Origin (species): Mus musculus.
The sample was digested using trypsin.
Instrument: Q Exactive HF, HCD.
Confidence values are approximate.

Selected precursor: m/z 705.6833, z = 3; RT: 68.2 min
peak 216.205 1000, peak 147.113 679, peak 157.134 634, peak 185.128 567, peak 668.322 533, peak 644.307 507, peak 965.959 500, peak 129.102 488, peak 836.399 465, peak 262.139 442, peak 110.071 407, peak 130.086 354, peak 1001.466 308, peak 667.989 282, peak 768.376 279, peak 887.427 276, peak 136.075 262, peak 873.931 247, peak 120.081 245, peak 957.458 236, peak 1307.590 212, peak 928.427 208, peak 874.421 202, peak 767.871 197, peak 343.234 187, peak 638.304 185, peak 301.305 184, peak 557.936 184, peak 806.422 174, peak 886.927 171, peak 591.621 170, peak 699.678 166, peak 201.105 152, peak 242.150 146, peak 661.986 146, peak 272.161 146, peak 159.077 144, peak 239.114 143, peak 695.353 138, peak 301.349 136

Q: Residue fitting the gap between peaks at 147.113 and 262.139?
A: The gap comes to 115.026. The residue that fits is aspartate (D), residue mass 115.027.

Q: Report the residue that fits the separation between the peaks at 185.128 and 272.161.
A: Difference 87.033, in line with serine (S) (residue mass 87.032).

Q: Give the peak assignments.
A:
m/z 110.071: imm H
m/z 120.081: imm F
m/z 129.102: y1-H2O
m/z 130.086: y1-NH3
m/z 136.075: imm Y
m/z 147.113: y1
m/z 157.134: a2
m/z 159.077: internal AS
m/z 185.128: b2
m/z 239.114: internal TH
m/z 262.139: y2
m/z 272.161: b3
m/z 644.307: y16^3+
m/z 667.989: y17^3+
m/z 668.322: y17^3+ isotope
m/z 695.353: b7
m/z 699.678: precursor-H2O^3+
m/z 767.871: y12^2+
m/z 768.376: y12^2+ isotope
m/z 836.399: y13^2+
m/z 886.927: y14^2+
m/z 887.427: y14^2+ isotope
m/z 965.959: y16^2+
m/z 1001.466: y17^2+

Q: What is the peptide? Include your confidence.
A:
  IASATHNIYAYRIFCEDK | 0.99